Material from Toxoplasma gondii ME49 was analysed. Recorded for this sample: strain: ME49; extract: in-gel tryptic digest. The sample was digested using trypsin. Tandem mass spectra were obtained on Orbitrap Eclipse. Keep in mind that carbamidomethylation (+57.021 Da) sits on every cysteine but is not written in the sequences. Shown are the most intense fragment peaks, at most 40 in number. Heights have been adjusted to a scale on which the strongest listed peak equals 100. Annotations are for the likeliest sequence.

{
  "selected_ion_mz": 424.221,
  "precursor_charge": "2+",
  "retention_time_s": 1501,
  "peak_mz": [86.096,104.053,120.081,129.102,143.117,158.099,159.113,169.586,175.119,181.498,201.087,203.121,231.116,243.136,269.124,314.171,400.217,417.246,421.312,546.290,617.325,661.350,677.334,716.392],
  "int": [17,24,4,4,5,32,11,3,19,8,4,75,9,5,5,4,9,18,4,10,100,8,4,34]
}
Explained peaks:
175.119: y1
417.246: y3
546.290: y4
617.325: y5
716.392: y6
231.116: b2
400.217: y3-NH3
203.121: a2
201.087: AE internal
243.136: EL internal
314.171: AEL internal
86.096: imm. L/I
104.053: imm. M
Leading candidate: MVAELER (confidence 99%)
PTMs: none | Calculated mass: 846.4269 Da | Share of listed intensity explained: 79% | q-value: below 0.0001 | Order taken from the database: L5-E6